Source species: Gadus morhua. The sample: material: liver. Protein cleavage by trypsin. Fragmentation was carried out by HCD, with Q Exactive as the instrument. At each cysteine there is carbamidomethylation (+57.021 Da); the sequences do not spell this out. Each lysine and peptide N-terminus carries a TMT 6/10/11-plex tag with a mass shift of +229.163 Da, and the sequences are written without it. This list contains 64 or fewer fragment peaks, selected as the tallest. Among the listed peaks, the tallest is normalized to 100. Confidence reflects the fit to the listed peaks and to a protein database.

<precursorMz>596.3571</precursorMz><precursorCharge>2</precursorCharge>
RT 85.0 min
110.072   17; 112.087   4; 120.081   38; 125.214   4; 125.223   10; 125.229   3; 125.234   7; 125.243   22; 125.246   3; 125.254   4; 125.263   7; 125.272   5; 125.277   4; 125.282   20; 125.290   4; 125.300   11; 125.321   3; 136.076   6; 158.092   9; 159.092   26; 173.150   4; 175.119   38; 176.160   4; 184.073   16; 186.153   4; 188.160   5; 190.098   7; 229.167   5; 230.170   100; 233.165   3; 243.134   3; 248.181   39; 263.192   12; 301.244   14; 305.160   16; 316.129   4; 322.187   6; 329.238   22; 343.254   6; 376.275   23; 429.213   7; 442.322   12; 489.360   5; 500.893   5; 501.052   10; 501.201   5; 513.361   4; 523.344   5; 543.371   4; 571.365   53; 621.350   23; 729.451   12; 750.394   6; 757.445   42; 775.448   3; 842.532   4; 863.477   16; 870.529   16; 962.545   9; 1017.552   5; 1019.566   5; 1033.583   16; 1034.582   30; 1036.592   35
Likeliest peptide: VLEWIFR
Confidence: 0.99
Alternative assignments: none close
Mods: only the fixed ones | Elemental formula: C56[13C]4H91N12[15N]O12 | Monoisotopic mass: 1190.7015 Da | Error: -1.5 ppm | Matched intensity: 54% | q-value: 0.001 | Order not fixed by the main ion series: none
Fragment assignments: 175.119: y1; 322.187: y2; 621.350: y4; 750.394: y5; 863.477: y6; 329.238: b1; 442.322: b2; 571.365: b3; 757.445: b4; 870.529: b5; 158.092: y1-NH3; 305.160: y2-NH3; 301.244: a1; 543.371: a3; 729.451: a4; 842.532: a5; 429.213: internal LEW; 112.087: imm(R-NH3); 120.081: imm(F); 159.092: imm(W); 230.170: cleaved tag